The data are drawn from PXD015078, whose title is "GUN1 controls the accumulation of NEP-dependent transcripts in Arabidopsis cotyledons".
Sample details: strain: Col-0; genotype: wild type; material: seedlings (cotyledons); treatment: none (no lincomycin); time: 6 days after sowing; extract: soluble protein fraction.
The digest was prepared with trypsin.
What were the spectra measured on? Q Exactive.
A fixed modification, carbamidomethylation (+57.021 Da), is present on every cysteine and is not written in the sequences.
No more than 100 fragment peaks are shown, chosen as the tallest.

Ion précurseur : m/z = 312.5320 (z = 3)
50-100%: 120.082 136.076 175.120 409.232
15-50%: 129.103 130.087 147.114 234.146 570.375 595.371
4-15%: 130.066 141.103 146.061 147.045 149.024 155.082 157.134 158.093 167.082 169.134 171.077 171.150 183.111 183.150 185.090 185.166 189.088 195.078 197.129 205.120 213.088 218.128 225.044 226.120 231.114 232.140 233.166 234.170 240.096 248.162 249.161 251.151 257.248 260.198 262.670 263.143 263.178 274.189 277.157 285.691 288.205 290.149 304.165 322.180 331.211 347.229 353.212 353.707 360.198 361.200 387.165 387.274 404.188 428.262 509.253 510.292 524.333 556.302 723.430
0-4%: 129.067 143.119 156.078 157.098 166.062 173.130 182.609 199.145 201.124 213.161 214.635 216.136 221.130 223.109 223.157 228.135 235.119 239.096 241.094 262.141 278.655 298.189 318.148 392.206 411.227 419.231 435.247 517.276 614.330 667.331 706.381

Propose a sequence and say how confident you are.
IVQAHLVR
Probability: 99%

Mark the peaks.
  175.120 y1
  274.189 y2
  387.274 y3
  524.333 y4
  262.670 y4++
  595.371 y5
  298.189 y5++
  723.430 y6
  213.161 b2
  158.093 y1-NH3
  353.707 y6-NH3++
  185.166 a2

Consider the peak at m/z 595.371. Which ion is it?
Peak at m/z 595.371, assigned y5: the last 5 residues (AHLVR), charge 1+.